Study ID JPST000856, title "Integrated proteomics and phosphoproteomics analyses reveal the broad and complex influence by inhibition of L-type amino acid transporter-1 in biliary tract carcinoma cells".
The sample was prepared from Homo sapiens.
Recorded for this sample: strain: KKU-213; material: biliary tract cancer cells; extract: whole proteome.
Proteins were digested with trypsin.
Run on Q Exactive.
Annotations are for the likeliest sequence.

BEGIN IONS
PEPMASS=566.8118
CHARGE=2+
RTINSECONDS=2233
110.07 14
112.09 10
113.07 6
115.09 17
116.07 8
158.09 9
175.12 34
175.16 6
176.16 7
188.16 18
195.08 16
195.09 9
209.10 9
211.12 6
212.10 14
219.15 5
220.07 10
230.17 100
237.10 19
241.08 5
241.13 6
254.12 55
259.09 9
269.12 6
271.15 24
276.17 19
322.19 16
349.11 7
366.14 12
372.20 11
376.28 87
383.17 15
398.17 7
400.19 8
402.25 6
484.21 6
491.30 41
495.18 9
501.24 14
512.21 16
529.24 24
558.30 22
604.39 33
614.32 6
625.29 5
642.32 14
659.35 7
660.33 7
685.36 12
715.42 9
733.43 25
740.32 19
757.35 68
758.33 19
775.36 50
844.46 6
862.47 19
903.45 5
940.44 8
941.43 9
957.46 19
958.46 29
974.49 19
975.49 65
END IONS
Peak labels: cleaved tag 230.17, y1 376.28, b6 757.35, b2-NH3 254.12, y2 491.30, y3 604.39, y4 733.43, b4 529.24, b2 271.15, parent-NH3 2+ 558.30, y5 862.47, b6-NH3 740.32, b4-NH3 512.21, b3-NH3 383.17, a4 501.24, b5 642.32, a3 372.20, imm(R-NH3) 112.09, y4-H2O 715.42, internal-EE 259.09, b3 400.19, a5 614.32, y5-H2O 844.46, internal-EE-H2O 241.08, b5-NH3 625.29
What it could be: {"NREELDK[TMT6plex]": 0.98}
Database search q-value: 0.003 | Residues the ladder does not order: N1-R2